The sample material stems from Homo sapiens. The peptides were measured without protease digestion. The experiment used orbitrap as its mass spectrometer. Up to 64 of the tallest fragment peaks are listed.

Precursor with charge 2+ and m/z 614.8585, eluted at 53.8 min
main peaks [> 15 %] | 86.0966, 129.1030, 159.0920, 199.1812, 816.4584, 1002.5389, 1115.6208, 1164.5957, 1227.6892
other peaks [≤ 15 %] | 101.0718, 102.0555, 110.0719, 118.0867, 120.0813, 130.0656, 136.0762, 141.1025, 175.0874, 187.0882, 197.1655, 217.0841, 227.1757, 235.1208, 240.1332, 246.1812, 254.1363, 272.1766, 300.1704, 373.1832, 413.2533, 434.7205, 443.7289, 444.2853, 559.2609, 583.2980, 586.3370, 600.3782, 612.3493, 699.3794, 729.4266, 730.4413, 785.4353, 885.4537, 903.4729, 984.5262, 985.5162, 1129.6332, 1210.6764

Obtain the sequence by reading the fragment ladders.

Charge 2+ and m/z 614.8585 put the neutral mass of the precursor at 1227.702 Da.

y series, C-terminal end first, starting from the mass of water plus a proton (19.018):
y1 118.0867: +99.0689 = V
y2 246.1812: +128.0945 = K
y4 444.2853: +198.1041 = a gap that could be P + T
y5 600.3782: +156.0929 = R
y6 729.4266: +129.0484 = E
y7 816.4584: +87.0318 = S
y8 1002.5389: +186.0805 = W
y9 1115.6208: +113.0819 = L/I
From the last y ion up to MH+: 113.09 = L/I

Reading from the N-terminal end, the b series starts at a proton (1.007):
b2 227.1757: +226.1684 = perhaps L/I + L/I
b3 413.2533: +186.0776 = W
b ion 785.4353: +372.1820 = a gap that this step does not resolve

Result: LLWSER[gap 198.1041]KV, incomplete where a mass is shown. I and L are not distinguished.

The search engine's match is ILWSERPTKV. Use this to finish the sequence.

PT weighs 198.100, for the gap of 198.1041.
Its calculated mass is 1227.698 Da, and the precursor gives 1227.702.

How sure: very high
Peak assignments:
86.0966 immonium L/I
102.0555 immonium E
118.0867 y1
159.0920 immonium W
199.1812 a2
217.0841 internal SE
227.1757 b2
246.1812 y2
272.1766 internal LW-28
300.1704 internal LW
373.1832 internal SER
413.2533 b3
444.2853 y4
559.2609 internal WSER
600.3782 y5
729.4266 y6
785.4353 b6
816.4584 y7
984.5262 y8-18
985.5162 y8-17
1002.5389 y8
1115.6208 y9